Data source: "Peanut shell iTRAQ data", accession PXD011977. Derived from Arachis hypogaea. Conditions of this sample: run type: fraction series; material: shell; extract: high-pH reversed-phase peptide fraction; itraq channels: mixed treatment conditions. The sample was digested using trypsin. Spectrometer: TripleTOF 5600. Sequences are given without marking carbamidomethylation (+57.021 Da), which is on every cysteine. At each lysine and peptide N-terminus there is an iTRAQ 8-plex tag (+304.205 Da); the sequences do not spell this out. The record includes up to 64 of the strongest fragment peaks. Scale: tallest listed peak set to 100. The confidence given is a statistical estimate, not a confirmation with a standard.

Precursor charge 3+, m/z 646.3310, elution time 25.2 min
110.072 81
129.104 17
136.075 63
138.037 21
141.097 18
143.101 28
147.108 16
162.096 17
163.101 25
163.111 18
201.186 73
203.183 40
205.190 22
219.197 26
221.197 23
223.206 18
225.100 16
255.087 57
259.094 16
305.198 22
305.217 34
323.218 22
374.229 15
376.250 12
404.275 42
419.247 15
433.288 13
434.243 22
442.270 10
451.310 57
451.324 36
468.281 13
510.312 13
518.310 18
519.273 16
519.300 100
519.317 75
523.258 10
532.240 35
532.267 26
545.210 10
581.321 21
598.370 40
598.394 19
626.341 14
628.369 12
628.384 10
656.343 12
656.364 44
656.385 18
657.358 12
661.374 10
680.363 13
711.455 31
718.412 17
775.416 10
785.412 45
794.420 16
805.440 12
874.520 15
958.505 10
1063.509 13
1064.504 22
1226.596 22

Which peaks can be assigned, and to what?
  110.072 immonium H
  136.075 immonium Y
  305.217 intact tag
  404.275 b1
  451.324 y1
  519.300 b2
  523.258 b6-H2O++
  532.240 b6++
  598.394 y2
  628.369 a3
  656.364 b3
  657.358 b3 isotope
  711.455 y3
  785.412 b4
  874.520 y4
  1063.509 b6
  1226.596 b7

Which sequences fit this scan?
VDHEYDYLFK
Estimated probability: 99%
Runners-up: none close

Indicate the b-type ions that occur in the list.
b1, b2, b3, b4, b6 and b7.